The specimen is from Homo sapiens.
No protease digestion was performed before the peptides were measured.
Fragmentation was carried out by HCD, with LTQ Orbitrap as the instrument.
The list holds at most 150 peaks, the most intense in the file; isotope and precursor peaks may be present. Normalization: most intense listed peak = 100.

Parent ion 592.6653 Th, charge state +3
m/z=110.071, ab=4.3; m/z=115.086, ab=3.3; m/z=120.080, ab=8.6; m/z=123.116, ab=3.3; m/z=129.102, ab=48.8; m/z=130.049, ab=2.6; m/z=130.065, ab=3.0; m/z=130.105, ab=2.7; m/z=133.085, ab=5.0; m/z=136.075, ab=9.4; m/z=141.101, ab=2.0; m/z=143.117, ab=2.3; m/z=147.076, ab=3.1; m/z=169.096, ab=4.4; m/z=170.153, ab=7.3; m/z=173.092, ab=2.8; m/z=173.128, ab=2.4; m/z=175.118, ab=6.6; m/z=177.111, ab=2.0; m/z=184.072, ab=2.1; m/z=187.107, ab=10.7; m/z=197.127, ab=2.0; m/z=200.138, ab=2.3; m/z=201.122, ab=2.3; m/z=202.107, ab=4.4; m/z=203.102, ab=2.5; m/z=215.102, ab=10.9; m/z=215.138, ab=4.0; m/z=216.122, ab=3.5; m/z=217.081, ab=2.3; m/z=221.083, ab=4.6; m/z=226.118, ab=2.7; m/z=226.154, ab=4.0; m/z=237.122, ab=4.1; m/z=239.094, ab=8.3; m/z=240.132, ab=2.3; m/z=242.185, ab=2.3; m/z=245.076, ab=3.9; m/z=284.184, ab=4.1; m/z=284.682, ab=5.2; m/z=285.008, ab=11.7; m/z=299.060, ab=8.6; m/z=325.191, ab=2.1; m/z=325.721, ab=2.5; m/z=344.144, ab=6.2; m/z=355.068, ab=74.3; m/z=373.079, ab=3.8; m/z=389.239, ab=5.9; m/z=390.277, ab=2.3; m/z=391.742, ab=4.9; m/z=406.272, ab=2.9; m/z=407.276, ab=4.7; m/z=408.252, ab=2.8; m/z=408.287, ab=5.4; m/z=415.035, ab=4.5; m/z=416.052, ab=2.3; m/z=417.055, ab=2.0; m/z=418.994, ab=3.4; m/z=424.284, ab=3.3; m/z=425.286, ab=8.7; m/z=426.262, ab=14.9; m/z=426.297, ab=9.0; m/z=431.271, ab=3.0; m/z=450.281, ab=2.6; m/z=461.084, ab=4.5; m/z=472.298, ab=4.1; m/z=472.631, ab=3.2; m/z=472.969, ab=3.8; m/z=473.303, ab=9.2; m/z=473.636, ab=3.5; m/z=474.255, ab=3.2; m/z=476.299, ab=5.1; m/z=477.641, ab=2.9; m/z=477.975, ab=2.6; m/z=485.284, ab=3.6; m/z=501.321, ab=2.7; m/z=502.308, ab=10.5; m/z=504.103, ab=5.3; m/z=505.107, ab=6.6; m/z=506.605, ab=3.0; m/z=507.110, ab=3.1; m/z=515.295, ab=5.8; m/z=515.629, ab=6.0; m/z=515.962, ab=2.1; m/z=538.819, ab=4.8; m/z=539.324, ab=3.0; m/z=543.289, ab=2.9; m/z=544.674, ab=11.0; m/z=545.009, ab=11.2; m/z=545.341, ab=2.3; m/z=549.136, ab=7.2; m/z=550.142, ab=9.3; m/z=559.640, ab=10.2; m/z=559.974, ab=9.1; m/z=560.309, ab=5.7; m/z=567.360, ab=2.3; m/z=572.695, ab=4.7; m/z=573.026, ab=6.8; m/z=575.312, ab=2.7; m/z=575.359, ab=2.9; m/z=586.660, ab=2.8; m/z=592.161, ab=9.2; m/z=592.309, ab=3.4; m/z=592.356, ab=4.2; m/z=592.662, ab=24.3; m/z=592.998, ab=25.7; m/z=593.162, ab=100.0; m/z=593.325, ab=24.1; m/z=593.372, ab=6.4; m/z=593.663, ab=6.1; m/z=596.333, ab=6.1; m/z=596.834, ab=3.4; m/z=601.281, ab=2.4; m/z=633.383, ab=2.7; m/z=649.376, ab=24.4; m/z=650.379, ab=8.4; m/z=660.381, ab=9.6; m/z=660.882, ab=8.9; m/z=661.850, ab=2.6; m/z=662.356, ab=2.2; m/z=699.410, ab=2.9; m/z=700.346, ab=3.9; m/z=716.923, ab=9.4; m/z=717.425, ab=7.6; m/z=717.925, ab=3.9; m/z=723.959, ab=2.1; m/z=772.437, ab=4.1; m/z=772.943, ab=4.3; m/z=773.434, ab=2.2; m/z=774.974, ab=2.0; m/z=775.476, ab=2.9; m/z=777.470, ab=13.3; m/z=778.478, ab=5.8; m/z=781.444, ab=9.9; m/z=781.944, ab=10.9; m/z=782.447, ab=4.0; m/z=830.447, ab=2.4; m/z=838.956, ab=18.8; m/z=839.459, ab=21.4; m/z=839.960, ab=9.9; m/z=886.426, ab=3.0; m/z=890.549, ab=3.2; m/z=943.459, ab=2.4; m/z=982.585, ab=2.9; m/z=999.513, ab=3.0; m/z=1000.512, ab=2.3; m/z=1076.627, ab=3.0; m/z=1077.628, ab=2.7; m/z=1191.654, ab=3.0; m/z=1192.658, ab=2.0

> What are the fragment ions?
- 175.118: y1
- 431.271: y3
- 502.308: y4
- 649.376: y5
- 325.191: y5(2+)
- 777.470: y6
- 389.239: y6(2+)
- 890.549: y7
- 1076.627: y8
- 538.819: y8(2+)
- 1191.654: y9
- 596.333: y9(2+)
- 660.381: y10(2+)
- 716.923: y11(2+)
- 781.444: y12(2+)
- 838.956: y13(2+)
- 559.640: y13(3+)
- 215.102: b2
- 344.144: b3
- 700.346: b6
- 886.426: b7
- 999.513: b8
- 485.284: y4-17
- 772.437: y12-18(2+)
- 830.447: y13-17(2+)
- 187.107: a2
- 586.660: parent-18(3+)
- 592.662: parent(3+)
- 543.289: internal LKDW
- 120.080: F immonium
- 539.324: y8(2+) iso1
- 559.974: y13(3+) iso1
- 560.309: y13(3+) iso2
- 592.998: parent(3+) iso1
- 596.834: y9(2+) iso1
- 650.379: y5 iso1
- 660.882: y10(2+) iso1
- 717.425: y11(2+) iso1
- 717.925: y11(2+) iso2
- 772.943: y12-18(2+) iso1
- 778.478: y6 iso1
- 781.944: y12(2+) iso1
- 782.447: y12(2+) iso2
- 839.459: y13(2+) iso1
- 839.960: y13(2+) iso2
- 1000.512: b8 iso1
- 1077.628: y8 iso1
- 1192.658: y9 iso1

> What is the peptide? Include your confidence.
VDELKDWIKFAQKR
Match confidence: confident